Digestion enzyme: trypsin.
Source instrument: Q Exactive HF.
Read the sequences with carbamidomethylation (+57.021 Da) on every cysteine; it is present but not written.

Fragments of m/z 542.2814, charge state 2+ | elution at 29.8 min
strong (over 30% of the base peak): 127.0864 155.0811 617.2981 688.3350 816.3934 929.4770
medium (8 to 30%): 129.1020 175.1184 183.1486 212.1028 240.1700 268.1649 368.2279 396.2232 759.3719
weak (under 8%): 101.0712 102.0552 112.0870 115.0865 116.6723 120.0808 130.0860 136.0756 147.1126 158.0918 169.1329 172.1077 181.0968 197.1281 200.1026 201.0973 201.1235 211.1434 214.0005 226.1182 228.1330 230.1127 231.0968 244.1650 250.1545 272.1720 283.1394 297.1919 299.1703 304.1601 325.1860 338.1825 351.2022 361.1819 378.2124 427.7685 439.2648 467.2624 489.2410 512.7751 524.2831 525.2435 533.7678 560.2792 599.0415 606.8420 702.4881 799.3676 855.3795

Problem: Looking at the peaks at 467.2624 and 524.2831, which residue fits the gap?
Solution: A difference of 57.0207 is observed; it matches glycine (G), residue mass 57.0215.

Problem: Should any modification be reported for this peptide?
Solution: Modifications to report: none.

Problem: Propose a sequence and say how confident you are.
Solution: PLGQAGAQGER
Chance of being right: 99%

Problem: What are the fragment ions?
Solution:
| m/z | ion |
|---|---|
| 175.1184 | y1 |
| 304.1601 | y2 |
| 361.1819 | y3 |
| 489.2410 | y4 |
| 560.2792 | y5 |
| 617.2981 | y6 |
| 688.3350 | y7 |
| 816.3934 | y8 |
| 211.1434 | b2 |
| 268.1649 | b3 |
| 396.2232 | b4 |
| 467.2624 | b5 |
| 524.2831 | b6 |
| 158.0918 | y1-NH3 |
| 799.3676 | y8-NH3 |
| 250.1545 | b3-H2O |
| 378.2124 | b4-H2O |
| 183.1486 | a2 |
| 240.1700 | a3 |
| 368.2279 | a4 |
| 439.2648 | a5 |
| 533.7678 | precursor-NH3++ |
| 172.1077 | int QA-CO |
| 200.1026 | int QA |
| 299.1703 | int LGQ |
| 101.0712 | imm Q |
| 102.0552 | imm E |
| 112.0870 | imm R-NH3 |

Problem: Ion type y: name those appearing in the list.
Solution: y1, y2, y3, y4, y5, y6, y7 and y8.

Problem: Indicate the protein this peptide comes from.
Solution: Collagen alpha-2(I) chain (Col1a2, A0A2B4SP24), residues 180 to 190.

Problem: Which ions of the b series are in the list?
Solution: b2, b3, b4, b5 and b6.